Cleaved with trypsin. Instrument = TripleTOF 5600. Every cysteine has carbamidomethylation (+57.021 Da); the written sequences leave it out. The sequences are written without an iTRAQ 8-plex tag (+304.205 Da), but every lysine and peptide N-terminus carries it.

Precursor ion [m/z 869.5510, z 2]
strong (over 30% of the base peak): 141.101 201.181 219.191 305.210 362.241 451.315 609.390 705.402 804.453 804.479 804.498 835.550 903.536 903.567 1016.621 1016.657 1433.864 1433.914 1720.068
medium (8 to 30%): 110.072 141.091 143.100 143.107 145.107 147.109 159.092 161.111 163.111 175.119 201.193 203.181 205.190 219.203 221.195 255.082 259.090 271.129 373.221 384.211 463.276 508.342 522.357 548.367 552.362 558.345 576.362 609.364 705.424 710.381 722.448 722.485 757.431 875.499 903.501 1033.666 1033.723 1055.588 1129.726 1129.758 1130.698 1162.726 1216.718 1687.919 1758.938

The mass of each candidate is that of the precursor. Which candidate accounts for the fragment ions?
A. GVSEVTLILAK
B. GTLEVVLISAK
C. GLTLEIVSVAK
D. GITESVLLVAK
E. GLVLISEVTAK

It is B, GTLEVVLISAK. Matches among the b and y ions: 3 for A, 14 for B, 5 for C, 6 for D and 5 for E.

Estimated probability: 0.99
Marked peaks:
305.210: intact tag
362.241: b1
451.315: y1
463.276: b2
508.342: y7-H2O 2+
522.357: y2
548.367: a3
558.345: b3-H2O
576.362: b3
609.390: y3
705.402: b4
722.485: y4
804.479: b5
835.550: y5
903.536: b6
1016.621: b7
1016.657: y7-NH3
1033.666: y7
1129.726: b8
1162.726: y8
1216.718: b9